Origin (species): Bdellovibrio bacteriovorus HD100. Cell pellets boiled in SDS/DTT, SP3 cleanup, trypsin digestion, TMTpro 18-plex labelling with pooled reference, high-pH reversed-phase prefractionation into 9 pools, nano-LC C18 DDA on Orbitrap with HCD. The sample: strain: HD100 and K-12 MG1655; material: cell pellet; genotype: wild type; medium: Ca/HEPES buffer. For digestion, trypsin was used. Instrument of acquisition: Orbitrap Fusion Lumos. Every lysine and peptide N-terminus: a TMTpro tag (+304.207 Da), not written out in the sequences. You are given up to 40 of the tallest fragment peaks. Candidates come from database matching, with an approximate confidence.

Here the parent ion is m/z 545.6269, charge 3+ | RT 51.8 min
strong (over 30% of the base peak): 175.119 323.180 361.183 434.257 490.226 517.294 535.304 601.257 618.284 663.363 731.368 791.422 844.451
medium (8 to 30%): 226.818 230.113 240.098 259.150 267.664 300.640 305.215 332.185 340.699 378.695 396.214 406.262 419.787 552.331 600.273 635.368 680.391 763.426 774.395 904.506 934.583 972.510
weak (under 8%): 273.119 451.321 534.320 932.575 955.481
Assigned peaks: y1 175.119, y3 361.183, y4 490.226, y5 618.284, y6 731.368, y7 844.451, y8 972.510, b1 434.257, b2 535.304, b3 663.363, b4 791.422, b5 904.506, y2-NH3 273.119, y5-H2O 600.273, y5-NH3 601.257, y5-H2O^2 300.640, y8-NH3 955.481, b2-H2O 517.294, b4-NH3 774.395, a1 406.262, a3 635.368, a4 763.426, internal TQ 230.113, cleaved tag 305.215
Matches:
1) ETQQLIQEADR | 99%
PTMs: only the fixed ones
Chemical formula: C62[13C]7H116N18[15N]2O25
Monoisotopic mass: 1633.8596 Da
Error: -0.4 ppm
Intensity explained: 79%
Bonds covered: 9 of 10
Stretches of unproven order: A9-D10